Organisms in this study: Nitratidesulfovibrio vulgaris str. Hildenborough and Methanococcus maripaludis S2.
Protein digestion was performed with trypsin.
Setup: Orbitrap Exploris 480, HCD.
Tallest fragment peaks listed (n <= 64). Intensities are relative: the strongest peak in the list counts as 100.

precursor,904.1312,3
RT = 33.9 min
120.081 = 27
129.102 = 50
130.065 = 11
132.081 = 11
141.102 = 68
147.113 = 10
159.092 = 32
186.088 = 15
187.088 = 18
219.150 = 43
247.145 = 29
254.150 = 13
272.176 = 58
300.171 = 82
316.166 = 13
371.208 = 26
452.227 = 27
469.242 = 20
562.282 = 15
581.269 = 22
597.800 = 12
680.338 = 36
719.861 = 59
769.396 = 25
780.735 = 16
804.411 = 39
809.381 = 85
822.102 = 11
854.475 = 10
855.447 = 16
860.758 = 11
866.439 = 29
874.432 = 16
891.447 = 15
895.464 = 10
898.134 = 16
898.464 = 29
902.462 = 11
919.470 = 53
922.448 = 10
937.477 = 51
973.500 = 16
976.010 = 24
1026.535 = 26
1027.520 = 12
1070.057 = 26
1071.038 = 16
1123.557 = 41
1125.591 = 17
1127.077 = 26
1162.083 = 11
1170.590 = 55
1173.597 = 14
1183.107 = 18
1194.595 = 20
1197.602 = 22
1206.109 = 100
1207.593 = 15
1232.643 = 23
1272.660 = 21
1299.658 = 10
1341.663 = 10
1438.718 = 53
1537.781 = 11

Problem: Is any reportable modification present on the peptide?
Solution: No, nothing to report.

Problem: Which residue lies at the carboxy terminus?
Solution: R, arginine.

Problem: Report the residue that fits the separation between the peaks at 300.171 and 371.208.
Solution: Gap 71.037: alanine (A), residue mass 71.037.

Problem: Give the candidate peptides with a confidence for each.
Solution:
  LWASNSTIGKDVPFAWKEVEYGGR, almost certain, 99%

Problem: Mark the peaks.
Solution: y22++ (1206.109) | y7+ (809.381) | b2+ (300.171) | y12++ (719.861) | a2+ (272.176) | y21++ (1170.590) | y12+ (1438.718) | y16++ (919.470) | y8+ (937.477) | y9+ (1123.557) | y22+++ (804.411) | y6+ (680.338) | Imm-W (159.092) | y23+++ (866.439) | Imm-F (120.081) | y4+ (452.227) | y19++ (1070.057) | y18++ (1026.535) | y20++ (1127.077) | b3+ (371.208) | y13++ (769.396) | y17++ (976.010) | y22-NH3++ (1197.602) | y5+ (581.269) | b12+ (1272.660) | y10+ (1194.595) | y8++ (469.242) | b8-H2O+ (855.447) | y9++ (562.282) | b11+ (1173.597) | internal PFA (316.166) | y10++ (597.800) | y21-NH3++ (1162.083) | y13+ (1537.781) | y11+ (1341.663)